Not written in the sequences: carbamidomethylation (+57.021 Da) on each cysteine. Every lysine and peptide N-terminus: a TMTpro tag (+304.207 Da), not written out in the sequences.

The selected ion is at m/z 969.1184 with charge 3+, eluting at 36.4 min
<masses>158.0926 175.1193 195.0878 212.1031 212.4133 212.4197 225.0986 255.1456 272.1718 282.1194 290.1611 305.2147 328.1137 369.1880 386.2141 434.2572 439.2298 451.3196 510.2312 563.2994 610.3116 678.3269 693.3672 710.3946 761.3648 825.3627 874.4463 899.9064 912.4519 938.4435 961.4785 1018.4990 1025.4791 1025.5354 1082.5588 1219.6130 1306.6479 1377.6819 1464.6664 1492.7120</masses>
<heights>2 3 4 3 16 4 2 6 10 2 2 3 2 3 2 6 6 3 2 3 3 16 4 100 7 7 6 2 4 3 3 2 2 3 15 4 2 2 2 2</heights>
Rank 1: EEDM[Oxidation]LSGTETDASHGLSDPNLNPR
Probability: 0.99
Alternative assignments: none
Mods: oxidation on M4; Molecular formula: C112[13C]7H190N32[15N]2O48S; Mass error: -1.2 ppm; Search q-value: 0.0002; Species: Rattus norvegicus; Observed mass: 2904.333 Da; Order not fixed by the main ion series: G7-T10, S17-D18, P19-L21
Identified fragments:
175.12	y(1)
272.17	y(2)
386.21	y(3)
710.39	y(6)
912.45	y(8)
1025.54	y(9)
1082.56	y(10)
1219.61	y(11)
610.31	y(11)^2+
1306.65	y(12)
1377.68	y(13)
1492.71	y(14)
434.26	b(1)
563.30	b(2)
678.33	b(3)
825.36	b(4)
938.44	b(5)
1025.48	b(6)
158.09	y(1)-NH3
255.15	y(2)-NH3
369.19	y(3)-NH3
693.37	y(6)-NH3
761.36	b(4)-CH4SO
874.45	b(5)-CH4SO
961.48	b(6)-CH4SO
1018.50	b(7)-CH4SO
1464.67	b(11)-CH4SO
195.09	internal HG
212.10	internal PN
225.10	internal SH
282.12	internal SHG
439.23	internal PNLN
305.21	tag ion

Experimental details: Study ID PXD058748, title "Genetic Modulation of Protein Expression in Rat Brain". Origin (species): Rattus norvegicus. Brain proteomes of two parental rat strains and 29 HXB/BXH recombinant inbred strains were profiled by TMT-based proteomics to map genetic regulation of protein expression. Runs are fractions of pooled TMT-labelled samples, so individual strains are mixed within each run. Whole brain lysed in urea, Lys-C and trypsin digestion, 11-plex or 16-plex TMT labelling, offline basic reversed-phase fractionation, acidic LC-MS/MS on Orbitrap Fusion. The sample: material: whole brain. Proteolysis: trypsin. Data were collected with HCD fragmentation on Orbitrap Fusion.